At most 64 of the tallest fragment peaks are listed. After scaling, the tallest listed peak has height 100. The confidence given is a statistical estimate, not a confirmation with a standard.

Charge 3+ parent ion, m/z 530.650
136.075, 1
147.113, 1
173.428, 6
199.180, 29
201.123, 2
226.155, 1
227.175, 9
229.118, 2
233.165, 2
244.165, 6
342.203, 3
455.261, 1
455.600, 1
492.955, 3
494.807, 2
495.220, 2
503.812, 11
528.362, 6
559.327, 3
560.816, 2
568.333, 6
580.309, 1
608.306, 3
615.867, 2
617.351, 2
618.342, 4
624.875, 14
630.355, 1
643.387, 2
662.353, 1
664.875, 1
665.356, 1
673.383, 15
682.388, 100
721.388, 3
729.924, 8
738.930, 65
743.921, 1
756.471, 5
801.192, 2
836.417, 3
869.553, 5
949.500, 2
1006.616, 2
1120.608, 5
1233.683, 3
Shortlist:
* ILDLEHLLDRKPK: 0.99
Theoretical neutral mass: 1588.9301 Da
Matched intensity: 88%
Bonds covered: 11 of 12
Precursor neutral mass: 1588.928 Da
Assigned peaks:
m/z 682.388: y(11)++
m/z 738.930: y(12)++
m/z 199.180: a(2)
m/z 673.383: y(11)-H2O++
m/z 624.875: y(10)++
m/z 503.812: y(8)++
m/z 227.175: b(2)
m/z 729.924: y(12)-H2O++
m/z 244.165: y(2)
m/z 528.362: y(4)
m/z 568.333: y(9)++
m/z 756.471: y(6)
m/z 869.553: y(7)
m/z 342.203: b(3)
m/z 721.388: b(6)
m/z 492.955: y(12)+++
m/z 559.327: y(9)-H2O++
m/z 615.867: y(10)-H2O++
m/z 201.123: internal LD-CO
m/z 643.387: y(5)
m/z 1006.616: y(8)
m/z 495.220: internal DLEH
m/z 229.118: internal LD
m/z 494.807: y(8)-H2O++
m/z 226.155: y(2)-H2O
m/z 147.113: y(1)
m/z 455.261: y(11)+++

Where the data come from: Conditions of this sample: material: cell lysate; treatment: vehicle (DMSO); time: 4 h. The proteins underwent trypsin digestion. The peptides were measured on Orbitrap Fusion.